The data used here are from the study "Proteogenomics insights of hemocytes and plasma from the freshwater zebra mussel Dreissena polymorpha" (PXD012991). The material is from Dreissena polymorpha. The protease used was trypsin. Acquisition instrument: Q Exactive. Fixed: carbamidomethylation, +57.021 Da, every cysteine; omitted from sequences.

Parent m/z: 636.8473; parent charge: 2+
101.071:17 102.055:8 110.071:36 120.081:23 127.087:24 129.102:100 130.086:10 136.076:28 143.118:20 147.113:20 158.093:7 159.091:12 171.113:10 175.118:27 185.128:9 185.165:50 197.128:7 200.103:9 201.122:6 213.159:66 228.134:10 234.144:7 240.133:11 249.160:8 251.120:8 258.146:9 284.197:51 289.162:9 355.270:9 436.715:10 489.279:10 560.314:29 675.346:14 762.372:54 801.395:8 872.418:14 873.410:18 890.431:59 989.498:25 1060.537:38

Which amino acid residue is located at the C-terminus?
Arginine, i.e. R.

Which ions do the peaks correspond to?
{"175.12": "y1 +R", "289.16": "y3 +GG", "489.28": "y5 +SL", "560.31": "y6 +A", "675.35": "y7 +D", "762.37": "y8 +S", "890.43": "y9 +Q", "989.50": "y10 +V", "1060.54": "y11 +A", "213.16": "b2 +VL", "284.20": "b3 +A", "158.09": "y1-NH3", "872.42": "y9-H2O", "873.41": "y9-NH3", "436.72": "y9-H2O(2+)", "185.17": "a2", "143.12": "internal AV-CO", "171.11": "internal AV", "185.13": "internal LA", "201.12": "internal SL", "228.13": "internal VQ", "240.13": "internal SLG-H2O", "258.15": "internal SLG", "101.07": "immonium Q"}

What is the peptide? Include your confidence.
VLAVQSDASLGGR, confident

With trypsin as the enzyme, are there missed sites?
No, none.

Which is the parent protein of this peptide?
Uncharacterized protein (DPMN_113168, A0A9D4KHY8), residues 224 to 236.